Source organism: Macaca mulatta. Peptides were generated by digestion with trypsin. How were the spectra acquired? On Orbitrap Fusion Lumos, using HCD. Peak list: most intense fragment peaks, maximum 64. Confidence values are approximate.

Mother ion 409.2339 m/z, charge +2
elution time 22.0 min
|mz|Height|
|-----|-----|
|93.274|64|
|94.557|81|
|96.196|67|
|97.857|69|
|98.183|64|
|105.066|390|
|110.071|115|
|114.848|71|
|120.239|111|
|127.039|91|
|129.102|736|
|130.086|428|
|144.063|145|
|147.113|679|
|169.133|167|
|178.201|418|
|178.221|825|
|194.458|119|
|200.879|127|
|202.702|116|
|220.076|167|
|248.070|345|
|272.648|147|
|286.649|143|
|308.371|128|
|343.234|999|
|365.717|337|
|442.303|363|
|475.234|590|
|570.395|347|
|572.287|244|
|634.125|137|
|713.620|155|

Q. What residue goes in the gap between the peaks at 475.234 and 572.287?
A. That is a gap of 97.053, so it matches proline (P) (residue mass 97.053).

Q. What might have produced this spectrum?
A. SC[Carbamidomethyl]KVPVK [0.99]

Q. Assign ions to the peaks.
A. 343.23 = y3, 129.10 = y1-H2O, 147.11 = y1, 475.23 = b4, 130.09 = y1-NH3, 442.30 = y4, 570.40 = y5, 248.07 = b2, 365.72 = y6^2, 572.29 = b5, 220.08 = a2, 286.65 = b5^2